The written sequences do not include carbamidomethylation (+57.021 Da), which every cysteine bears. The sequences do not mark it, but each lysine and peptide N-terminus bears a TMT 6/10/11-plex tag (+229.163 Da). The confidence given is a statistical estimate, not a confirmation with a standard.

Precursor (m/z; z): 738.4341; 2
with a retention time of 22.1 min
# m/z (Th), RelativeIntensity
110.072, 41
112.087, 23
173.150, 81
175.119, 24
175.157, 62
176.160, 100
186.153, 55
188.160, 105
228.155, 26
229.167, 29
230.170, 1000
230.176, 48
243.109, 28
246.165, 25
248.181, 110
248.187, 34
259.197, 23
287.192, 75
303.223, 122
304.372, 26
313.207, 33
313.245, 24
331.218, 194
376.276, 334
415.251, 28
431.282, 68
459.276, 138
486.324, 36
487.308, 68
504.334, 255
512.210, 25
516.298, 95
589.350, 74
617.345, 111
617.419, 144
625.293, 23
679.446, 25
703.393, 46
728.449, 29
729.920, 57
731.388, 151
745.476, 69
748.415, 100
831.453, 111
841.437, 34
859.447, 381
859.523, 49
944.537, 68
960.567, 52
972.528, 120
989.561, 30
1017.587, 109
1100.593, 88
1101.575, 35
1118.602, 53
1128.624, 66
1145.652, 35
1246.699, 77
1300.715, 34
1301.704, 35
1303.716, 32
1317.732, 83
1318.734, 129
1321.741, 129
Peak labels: 376.276 = y(1)+, 504.334 = y(2)+, 617.419 = y(3)+, 745.476 = y(4)+, 859.523 = y(5)+, 960.567 = y(6)+, 1017.587 = y(7)+, 1145.652 = y(8)+, 331.218 = b(1)+, 459.276 = b(2)+, 516.298 = b(3)+, 617.345 = b(4)+, 731.388 = b(5)+, 859.447 = b(6)+, 972.528 = b(7)+, 1100.593 = b(8)+, 486.324 = y(2)-H2O+, 487.308 = y(2)-NH3+, 728.449 = y(4)-NH3+, 1128.624 = y(8)-NH3+, 841.437 = b(6)-H2O+, 303.223 = a(1)+, 431.282 = a(2)+, 589.350 = a(4)+, 703.393 = a(5)+, 831.453 = a(6)+, 944.537 = a(7)+, 729.920 = prec-NH3++, 243.109 = NQ internal, 230.170 = whole tag
Best match: TQGTNQIQK
Confidence: 0.99
Also possible: n/a
Mods: only the fixed ones
Calculated mass: 1474.8509 Da
Error: +1.8 ppm
Backbone bonds with an ion: 8 of 8
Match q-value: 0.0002
Protein: SURP and G-patch domain-containing protein 2 (SUGP2, Q8IX01)
Location: 265-273
Order taken from the database: none

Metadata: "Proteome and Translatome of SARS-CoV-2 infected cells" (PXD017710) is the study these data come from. The sample material stems from Homo sapiens. Recorded for this sample: run type: fraction series; material: cells; fraction: 5. Digest: trypsin. Measured on Q Exactive HF (HCD).